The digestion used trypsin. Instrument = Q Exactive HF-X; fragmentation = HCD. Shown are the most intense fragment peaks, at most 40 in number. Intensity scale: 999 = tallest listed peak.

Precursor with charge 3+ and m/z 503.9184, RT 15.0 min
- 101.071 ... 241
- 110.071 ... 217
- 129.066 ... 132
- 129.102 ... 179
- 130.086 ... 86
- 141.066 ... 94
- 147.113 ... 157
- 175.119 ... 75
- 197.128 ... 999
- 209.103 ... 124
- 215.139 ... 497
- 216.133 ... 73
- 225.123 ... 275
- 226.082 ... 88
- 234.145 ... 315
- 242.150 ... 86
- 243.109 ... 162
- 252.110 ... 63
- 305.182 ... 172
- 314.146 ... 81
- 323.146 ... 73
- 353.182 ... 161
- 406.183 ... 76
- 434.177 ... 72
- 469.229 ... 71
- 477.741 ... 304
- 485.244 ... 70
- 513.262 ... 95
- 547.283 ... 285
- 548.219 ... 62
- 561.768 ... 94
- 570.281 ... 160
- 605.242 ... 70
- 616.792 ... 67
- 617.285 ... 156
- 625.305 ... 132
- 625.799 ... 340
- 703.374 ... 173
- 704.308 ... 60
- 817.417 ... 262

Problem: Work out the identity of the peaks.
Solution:
* 147.113 = y1 +K
* 234.145 = y2 +S
* 305.182 = y3 +A
* 547.283 = y5 +NQ
* 703.374 = y7 +GV
* 817.417 = y8 +N
* 477.741 = y9^2 +H
* 513.262 = y10^2 +A
* 570.281 = y11^2 +N
* 129.102 = y1-18
* 130.086 = y1-17
* 216.133 = y2-18
* 469.229 = y9-17^2
* 561.768 = y11-17^2
* 625.305 = y12-18^2
* 625.799 = y12-17^2
* 225.123 = b2-18
* 353.182 = b3-18
* 215.139 = a2
* 209.103 = internal AH
* 242.150 = internal LQ
* 243.109 = internal QN
* 252.110 = internal HN
* 314.146 = internal QNA
* 323.146 = internal NAH
* 101.071 = Q immonium
* 110.071 = H immonium

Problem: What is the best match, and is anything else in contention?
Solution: ELQNAHNGVNQASK, very strong, 99%

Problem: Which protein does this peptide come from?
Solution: Suprabasin (SBSN, Q6UWP8), residues 526 to 539.

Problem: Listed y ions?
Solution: y1, y2, y3, y5, y7, y8, y9, y10 and y11.